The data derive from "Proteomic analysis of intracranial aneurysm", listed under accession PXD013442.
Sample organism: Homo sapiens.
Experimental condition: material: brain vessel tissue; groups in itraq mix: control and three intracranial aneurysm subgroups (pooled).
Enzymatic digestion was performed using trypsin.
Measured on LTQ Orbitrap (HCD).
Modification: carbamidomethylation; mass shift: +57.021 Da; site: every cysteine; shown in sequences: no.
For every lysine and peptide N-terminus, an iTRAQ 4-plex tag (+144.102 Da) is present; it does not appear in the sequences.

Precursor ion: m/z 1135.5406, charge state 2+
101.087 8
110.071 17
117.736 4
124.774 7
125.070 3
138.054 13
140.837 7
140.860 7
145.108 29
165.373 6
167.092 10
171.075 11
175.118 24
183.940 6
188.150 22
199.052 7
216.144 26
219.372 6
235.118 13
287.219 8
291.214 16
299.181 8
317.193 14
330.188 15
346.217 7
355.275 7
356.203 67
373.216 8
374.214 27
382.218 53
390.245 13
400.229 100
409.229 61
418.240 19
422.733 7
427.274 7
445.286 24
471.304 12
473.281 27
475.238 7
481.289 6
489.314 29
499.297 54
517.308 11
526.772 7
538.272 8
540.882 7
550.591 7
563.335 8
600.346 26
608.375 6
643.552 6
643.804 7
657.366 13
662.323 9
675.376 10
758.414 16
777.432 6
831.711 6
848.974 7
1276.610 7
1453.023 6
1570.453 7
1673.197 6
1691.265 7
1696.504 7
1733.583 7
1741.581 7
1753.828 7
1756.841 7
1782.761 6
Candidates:
1. ATTVTGTPCQDWAAQEPHR (confidence 0.99)
Chemical formula: C93[13C]3H148N29[15N]O32S
Explained intensity: 49%
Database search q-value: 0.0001
Protein: Plasminogen (PLG, P00747)
Residues: 494-512
Measured neutral mass: 2269.067 Da
Residues the ladder does not order: T5-G6, T7-Q15, P17-H18
Annotated peaks: 400.229 = b3-H2O, 409.229 = y3, 499.297 = b4-H2O, 145.108 = cleaved tag, 489.314 = a4, 600.346 = b5-H2O, 216.144 = b1, 175.118 = y1, 188.150 = a1, 418.240 = b3, 110.071 = H immonium, 758.414 = b7-H2O, 317.193 = b2, 657.366 = b6-H2O, 390.245 = a3, 235.118 = int. PH, 517.308 = b4, 675.376 = b6, 538.272 = y4, 299.181 = b2-H2O